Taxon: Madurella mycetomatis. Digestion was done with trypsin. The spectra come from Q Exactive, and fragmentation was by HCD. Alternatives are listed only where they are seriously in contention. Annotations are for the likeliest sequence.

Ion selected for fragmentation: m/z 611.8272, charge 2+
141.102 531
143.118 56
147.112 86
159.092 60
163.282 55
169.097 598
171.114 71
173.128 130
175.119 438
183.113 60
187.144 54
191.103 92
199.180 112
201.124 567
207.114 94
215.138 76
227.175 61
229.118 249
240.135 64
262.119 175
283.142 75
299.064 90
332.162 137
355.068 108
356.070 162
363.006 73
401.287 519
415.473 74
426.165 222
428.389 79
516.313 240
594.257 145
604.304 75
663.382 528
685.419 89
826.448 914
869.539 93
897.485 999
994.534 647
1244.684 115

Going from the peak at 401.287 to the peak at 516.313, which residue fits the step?
The spacing of 115.026 matches aspartate (D), whose residue mass is 115.027.

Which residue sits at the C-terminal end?
Arginine (R)

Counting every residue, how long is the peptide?
Peptide length = 10 residues.

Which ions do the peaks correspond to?
internal PA-CO = 141.102 | internal PA = 169.097 | y1 = 175.119 | internal IL-CO = 199.180 | a2 = 201.124 | internal IL = 227.175 | b2 = 229.118 | internal PAY = 332.162 | y3 = 401.287 | internal YFD = 426.165 | y4 = 516.313 | internal PAYFD = 594.257 | y5 = 663.382 | y6 = 826.448 | y7 = 897.485 | y8 = 994.534

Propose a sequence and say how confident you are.
VEPAYFDILR
Match confidence: 0.99

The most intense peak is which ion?
The ion observed at m/z 897.485 is y7. It represents the last 7 residues (AYFDILR), charge 1+.

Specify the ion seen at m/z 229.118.
m/z 229.118: b2, the first 2 residues (VE), charge 1+.

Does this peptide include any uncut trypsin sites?
It has none.